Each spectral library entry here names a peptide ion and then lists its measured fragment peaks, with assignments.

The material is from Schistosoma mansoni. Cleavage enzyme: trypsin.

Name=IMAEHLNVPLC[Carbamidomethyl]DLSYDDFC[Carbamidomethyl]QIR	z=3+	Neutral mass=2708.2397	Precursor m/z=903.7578
m/z (Th)	relative abundance	annotation
201.123	7.3	int(LS)
204.087	8.8
211.144	13.6	int(PL)
217.137	4.8	a2
223.108	11.1
235.108	4.3
245.132	2.9	b2
256.202	5.7
276.065	9.0	int(C[Carbamidomethyl]D)
288.203	2.9	y2
304.162	3.7
357.086	6.5
371.174	3.0	int(PLC[Carbamidomethyl])
389.149	5.3	int(LC[Carbamidomethyl]D)
392.379	3.4
392.407	4.7
395.194	3.5
414.108	12.0
416.261	4.8	y3
432.117	5.8
464.263	3.0	int(HLNV)
486.201	44.6	int(PLC[Carbamidomethyl]D)
489.140	16.6
554.276	3.1	a5
576.293	11.9	y4
582.273	7.5	b5
593.301	3.1
599.285	3.9	int(PLC[Carbamidomethyl]DL)
658.315	32.7
664.342	10.1
669.369	5.3
686.316	4.1	int(PLC[Carbamidomethyl]DLS)
695.356	10.2	b6
723.361	27.0	y5
771.397	20.1
795.382	5.2
809.399	35.5	b7
820.591	2.7
838.388	33.9	y6
880.468	7.8	a8
887.423	2.9
891.439	3.1	b8-NH3
908.467	100.0	b8
920.474	3.2
953.414	56.5	y7
1023.615	3.1
1116.477	50.7	y8
1118.471	4.1
1118.598	12.2	b10
1193.526	4.5
1203.511	94.9	y9
1307.562	11.3
1316.591	11.7	y10
1393.659	9.4	b12
1431.610	9.6	y11
1444.612	3.6
1446.634	4.6
1451.584	4.9
1523.673	19.8
1569.490	15.5
1569.752	5.6
1591.647	4.8	y12
1612.781	4.6
2265.031	4.5	y18
END
Estimated probability: 99%